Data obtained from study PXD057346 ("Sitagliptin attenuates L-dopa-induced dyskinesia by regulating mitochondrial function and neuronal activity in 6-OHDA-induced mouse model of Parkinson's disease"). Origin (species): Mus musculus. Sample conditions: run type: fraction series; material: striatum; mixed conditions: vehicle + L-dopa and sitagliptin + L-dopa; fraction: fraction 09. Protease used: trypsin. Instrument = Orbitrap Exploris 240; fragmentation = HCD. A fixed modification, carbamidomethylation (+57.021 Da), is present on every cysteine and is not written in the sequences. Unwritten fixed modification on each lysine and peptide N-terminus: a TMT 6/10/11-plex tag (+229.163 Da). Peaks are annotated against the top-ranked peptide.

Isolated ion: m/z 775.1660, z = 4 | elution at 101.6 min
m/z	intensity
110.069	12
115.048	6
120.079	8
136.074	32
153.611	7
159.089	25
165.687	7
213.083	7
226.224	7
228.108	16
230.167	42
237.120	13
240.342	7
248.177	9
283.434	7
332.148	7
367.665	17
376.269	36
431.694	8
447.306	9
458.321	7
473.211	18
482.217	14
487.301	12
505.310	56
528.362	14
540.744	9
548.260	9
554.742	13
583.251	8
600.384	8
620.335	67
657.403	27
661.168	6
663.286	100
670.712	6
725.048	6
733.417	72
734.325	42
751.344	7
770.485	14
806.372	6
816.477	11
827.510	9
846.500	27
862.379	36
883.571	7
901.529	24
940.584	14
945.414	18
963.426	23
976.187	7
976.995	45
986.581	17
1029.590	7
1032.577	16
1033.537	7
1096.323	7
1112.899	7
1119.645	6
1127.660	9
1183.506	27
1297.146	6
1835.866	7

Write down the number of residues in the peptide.
The peptide has 21 residues.

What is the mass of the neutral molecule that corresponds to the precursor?
The calculation (m/z − 1.00728) × 4 returns 3096.635 Da.

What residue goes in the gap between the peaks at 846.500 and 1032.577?
The spacing comes out at 186.077. That corresponds to tryptophan (W), residue mass 186.079.

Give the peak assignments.
136.074 -> imm. Y, 159.089 -> imm. W, 230.167 -> whole tag, 376.269 -> y1+, 487.301 -> y2-H2O+, 505.310 -> y2+, 528.362 -> internal-GLK, 548.260 -> b3+, 600.384 -> internal-LKE, 620.335 -> y3+, 657.403 -> internal-GLKE, 663.286 -> b4+, 733.417 -> y4+, 734.325 -> b5+, 816.477 -> y9++, 846.500 -> y5+, 862.379 -> b6+, 901.529 -> y11++, 945.414 -> b7-H2O+, 963.426 -> b7+, 976.995 -> b14++, 986.581 -> y13++, 1032.577 -> y6+, 1033.537 -> b15++, 1183.506 -> b9+

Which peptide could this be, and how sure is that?
- ASCDAQTYGIGLKELWIIDEK - 99%

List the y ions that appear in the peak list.
y1, y2, y3, y4, y5, y6, y9, y11 and y13.

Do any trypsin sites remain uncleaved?
1 missed, following K13.

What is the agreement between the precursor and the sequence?
Calculated m/z 775.1766 implies an error of -13.7 ppm.

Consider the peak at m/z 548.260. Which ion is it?
m/z 548.260 = b3+; the first 3 residues (ASC), charge 1+.